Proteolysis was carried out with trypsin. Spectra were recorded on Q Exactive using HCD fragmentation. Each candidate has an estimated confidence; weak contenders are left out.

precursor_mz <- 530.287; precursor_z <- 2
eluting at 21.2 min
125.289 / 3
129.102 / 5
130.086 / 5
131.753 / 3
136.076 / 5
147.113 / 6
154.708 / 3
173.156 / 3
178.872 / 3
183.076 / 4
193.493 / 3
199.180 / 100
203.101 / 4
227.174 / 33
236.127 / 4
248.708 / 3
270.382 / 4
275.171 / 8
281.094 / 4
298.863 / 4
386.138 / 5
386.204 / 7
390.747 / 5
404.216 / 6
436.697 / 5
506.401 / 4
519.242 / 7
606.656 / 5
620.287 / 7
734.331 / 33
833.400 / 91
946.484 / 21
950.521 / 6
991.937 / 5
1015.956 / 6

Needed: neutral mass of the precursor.
The m/z less the proton mass (1.00728), all multiplied by 2, is 1058.559 Da.

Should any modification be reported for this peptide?
No modifications to list.

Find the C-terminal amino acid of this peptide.
That is lysine (K).

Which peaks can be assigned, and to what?
y1-H2O at 129.102 | y1-NH3 at 130.086 | y1 at 147.113 | a2 at 199.180 | b2 at 227.174 | y2 at 275.171 | y3-H2O at 386.204 | y3 at 404.216 | y4 at 519.242 | y5 at 620.287 | y6 at 734.331 | y7 at 833.400 | y8 at 946.484

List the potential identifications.
IIVNTDEQK (prob. 0.99)

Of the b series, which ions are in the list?
b2.